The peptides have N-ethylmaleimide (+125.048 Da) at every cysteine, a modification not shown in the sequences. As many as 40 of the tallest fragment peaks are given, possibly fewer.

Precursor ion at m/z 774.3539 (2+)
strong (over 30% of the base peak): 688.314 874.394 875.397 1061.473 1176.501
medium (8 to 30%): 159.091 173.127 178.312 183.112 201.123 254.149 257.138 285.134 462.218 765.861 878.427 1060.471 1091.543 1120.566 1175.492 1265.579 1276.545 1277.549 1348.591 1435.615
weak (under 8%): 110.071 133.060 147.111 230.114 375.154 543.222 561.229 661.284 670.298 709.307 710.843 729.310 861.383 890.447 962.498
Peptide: ISATDWWPEGEEK (0.99)
Mods: none
Chemical formula: C70H98N16O24
Mass error: -0.5 ppm
Intensity explained: 42%
Bond coverage: 8 of 12
Neutral mass: 1546.693 Da
Ion assignments: y6 = 688.31, y7 = 874.39, b2 = 201.12, b3-H2O = 254.15, y4 = 462.22, a2 = 173.13, b2-H2O = 183.11, y8 = 1060.47, y9 = 1175.49, y10 = 1276.55, imm. W = 159.09, y1 = 147.11, y6-H2O = 670.30

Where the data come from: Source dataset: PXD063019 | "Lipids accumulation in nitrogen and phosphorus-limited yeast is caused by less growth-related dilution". The study's record names Yarrowia lipolytica and Rhodotorula toruloides. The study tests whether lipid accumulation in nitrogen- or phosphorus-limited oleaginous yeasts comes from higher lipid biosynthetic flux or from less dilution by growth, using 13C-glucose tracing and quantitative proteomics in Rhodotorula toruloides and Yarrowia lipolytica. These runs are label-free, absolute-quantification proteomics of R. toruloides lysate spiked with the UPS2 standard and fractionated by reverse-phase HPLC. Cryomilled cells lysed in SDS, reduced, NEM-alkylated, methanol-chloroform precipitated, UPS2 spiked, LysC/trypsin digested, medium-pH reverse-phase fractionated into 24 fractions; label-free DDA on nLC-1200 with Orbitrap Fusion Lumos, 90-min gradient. Experimental condition: strain: IFO0880; material: cells; method: label-free data-dependent acquisition, Orbitrap Fusion Lumos. Digest: trypsin. Precursors were fragmented using HCD.